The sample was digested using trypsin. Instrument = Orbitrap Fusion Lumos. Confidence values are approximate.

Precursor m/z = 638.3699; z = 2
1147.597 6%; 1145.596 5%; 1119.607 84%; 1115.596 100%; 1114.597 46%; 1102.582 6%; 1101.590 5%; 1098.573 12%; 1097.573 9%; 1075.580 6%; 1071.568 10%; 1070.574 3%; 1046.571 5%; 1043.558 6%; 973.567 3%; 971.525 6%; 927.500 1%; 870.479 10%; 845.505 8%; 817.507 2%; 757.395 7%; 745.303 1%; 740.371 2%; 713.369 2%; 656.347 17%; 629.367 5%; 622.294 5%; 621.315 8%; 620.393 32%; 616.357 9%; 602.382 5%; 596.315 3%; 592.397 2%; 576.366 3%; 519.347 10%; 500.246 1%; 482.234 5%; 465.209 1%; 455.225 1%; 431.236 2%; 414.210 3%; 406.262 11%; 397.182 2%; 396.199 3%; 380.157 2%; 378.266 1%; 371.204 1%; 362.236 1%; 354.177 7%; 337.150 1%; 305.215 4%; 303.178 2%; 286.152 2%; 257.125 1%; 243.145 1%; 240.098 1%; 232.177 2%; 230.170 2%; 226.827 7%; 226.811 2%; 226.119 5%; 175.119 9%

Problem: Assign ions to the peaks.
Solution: 175.119 y1, 286.152 y2-NH3, 303.178 y2, 305.215 tag ion, 354.177 internal-PQQ, 378.266 a1, 406.262 b1, 414.210 y3-NH3, 431.236 y3, 455.225 internal-TPQQ, 482.234 internal-PQQQ, 519.347 b2, 592.397 a3, 602.382 b3-H2O, 620.393 b3, 629.367 precursor-H2O(2+), 656.347 y5, 740.371 y6-NH3, 757.395 y6, 817.507 a5, 845.505 b5, 870.479 y7, 973.567 b6

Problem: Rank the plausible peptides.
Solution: (+304.21)-TLTPQQQR
Posterior probability: 99%

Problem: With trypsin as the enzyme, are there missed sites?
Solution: None present.

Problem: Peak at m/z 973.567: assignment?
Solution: Peak m/z 973.567 -> b6: the first 6 residues (TLTPQQ), charge 1+.

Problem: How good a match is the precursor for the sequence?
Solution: The m/z calculates to 638.3706, so the error is -1.2 ppm.

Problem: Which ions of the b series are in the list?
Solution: b1, b2, b3, b5 and b6.